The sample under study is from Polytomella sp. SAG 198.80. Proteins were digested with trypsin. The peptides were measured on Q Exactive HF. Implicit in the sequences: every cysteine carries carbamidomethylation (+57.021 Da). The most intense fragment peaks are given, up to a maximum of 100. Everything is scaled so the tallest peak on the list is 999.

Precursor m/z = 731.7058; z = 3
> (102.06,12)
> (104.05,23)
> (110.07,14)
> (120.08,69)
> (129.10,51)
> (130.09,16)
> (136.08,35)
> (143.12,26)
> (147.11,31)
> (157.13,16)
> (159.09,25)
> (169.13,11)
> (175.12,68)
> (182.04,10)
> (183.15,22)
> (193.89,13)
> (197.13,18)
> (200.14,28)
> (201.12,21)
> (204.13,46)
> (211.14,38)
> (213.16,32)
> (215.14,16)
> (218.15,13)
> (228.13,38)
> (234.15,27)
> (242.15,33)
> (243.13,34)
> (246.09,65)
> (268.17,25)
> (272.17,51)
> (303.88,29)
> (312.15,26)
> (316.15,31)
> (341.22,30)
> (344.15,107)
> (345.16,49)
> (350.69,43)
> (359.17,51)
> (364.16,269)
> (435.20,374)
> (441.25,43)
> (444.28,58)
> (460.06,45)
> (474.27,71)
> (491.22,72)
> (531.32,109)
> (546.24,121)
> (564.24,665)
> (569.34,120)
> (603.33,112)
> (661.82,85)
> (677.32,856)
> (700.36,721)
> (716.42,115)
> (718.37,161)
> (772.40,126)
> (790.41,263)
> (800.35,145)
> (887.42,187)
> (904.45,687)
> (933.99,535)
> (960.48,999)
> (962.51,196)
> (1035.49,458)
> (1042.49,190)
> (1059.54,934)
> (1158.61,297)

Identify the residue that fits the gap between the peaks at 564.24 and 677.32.
The match is leucine or isoleucine (L/I): gap 113.08, residue mass 113.08.

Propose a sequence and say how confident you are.
DDLFKVNAGVVMNLIEACGK
Estimated confidence: firm

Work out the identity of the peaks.
147.11: y1 | 204.13: y2 | 364.16: y3 | 435.20: y4 | 564.24: y5 | 677.32: y6 | 790.41: y7 | 904.45: y8 | 1035.49: y9 | 344.15: b3 | 491.22: b4 | 718.37: b6 | 960.48: b9 | 1059.54: b10 | 1158.61: b11 | 129.10: y1-H2O | 130.09: y1-NH3 | 546.24: y5-H2O | 772.40: y7-H2O | 887.42: y8-NH3 | 700.36: b6-H2O | 350.69: b6-H2O^2 | 316.15: a3 | 200.14: internal NL-CO | 215.14: internal IE-CO | 228.13: internal NL | 243.13: internal IE | 246.09: internal MN | 341.22: internal NLI | 345.16: internal VMN | 359.17: internal MNL | 102.06: immonium E | 104.05: immonium M | 120.08: immonium F

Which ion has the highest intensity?
The peak at m/z 960.48 is assigned to b9, which represents the first 9 residues (DDLFKVNAG), charge 1+.